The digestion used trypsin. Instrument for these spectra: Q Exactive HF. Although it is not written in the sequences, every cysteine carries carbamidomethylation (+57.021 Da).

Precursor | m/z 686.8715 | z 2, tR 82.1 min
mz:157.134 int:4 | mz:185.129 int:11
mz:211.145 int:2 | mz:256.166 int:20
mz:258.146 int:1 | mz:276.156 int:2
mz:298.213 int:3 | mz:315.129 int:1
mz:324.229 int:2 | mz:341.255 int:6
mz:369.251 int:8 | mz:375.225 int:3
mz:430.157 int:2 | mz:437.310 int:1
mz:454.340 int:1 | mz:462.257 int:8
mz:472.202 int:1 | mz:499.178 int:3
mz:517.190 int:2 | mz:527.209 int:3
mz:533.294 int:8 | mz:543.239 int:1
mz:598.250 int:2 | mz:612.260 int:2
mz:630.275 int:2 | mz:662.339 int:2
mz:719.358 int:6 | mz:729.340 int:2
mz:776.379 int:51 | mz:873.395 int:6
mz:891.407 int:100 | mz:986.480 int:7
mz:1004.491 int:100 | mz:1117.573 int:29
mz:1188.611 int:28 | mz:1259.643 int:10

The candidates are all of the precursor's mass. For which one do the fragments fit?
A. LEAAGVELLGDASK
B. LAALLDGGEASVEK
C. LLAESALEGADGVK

B, that is, LAALLDGGEASVEK. b and y ions that find a matching peak: 1 for A, 15 for B and 2 for C.

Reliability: high
Fragment assignments: 157.134 [a2], 185.129 [b2], 256.166 [b3], 258.146 [y2-H2O], 276.156 [y2], 298.213 [int(ALL)], 315.129 [int(GGEA)], 341.255 [a4], 369.251 [b4], 375.225 [y3], 462.257 [y4], 533.294 [y5], 662.339 [y6], 719.358 [y7], 776.379 [y8], 873.395 [y9-H2O], 891.407 [y9], 986.480 [y10-H2O], 1004.491 [y10], 1117.573 [y11], 1188.611 [y12], 1259.643 [y13]